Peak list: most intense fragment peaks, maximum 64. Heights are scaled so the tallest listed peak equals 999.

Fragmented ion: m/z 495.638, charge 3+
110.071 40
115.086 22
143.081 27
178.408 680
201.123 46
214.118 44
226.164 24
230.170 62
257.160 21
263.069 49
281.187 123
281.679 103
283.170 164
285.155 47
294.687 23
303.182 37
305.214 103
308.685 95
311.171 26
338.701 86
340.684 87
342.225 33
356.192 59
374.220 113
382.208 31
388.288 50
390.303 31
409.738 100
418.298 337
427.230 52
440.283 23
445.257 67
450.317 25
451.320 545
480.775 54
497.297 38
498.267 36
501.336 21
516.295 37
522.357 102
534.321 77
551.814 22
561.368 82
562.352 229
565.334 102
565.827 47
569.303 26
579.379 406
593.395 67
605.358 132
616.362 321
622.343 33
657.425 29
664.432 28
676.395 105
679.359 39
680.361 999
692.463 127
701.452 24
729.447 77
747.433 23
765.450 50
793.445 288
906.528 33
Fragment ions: b3 = 680.361; y1 = 451.320; y2 = 579.379; b1 = 418.298; b3-CH4SO = 616.362; b4 = 793.445; y2-NH3 = 562.352; y3 = 692.463; y2-NH3^2+ = 281.679; whole tag = 305.214; b2 = 565.334; y2-H2O = 561.368; b4-CH4SO = 729.447; a4 = 765.450; internal-M[Oxidation]D = 263.069; b5 = 906.528; a1 = 390.303; y1^2+ = 226.164; b2-CH4SO = 501.336
Putative peptide: [TMTpro]-LM[Oxidation]DLLQK[TMTpro] (confidence 99%)
Mods: a TMTpro tag on the N-terminus, oxidation on M2 and a TMTpro tag on K7 | Explained intensity: 56% | Taxon: Homo sapiens | Measured neutral mass: 1483.892 Da | Residues whose order the peaks leave open: none

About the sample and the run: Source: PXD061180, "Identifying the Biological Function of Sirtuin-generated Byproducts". The sample originates from Homo sapiens. Sample conditions: strain: HCT116; material: cell lysate; extract: soluble fraction after 48-58 °C heat gradient; multiplexed treatments: water control, O-acetyl-ADP-ribose, ADP-ribose, nicotinamide, NAD, AMP (1 mM each). Cleavage enzyme: trypsin. Instrument: Orbitrap Fusion Lumos; fragmentation: HCD.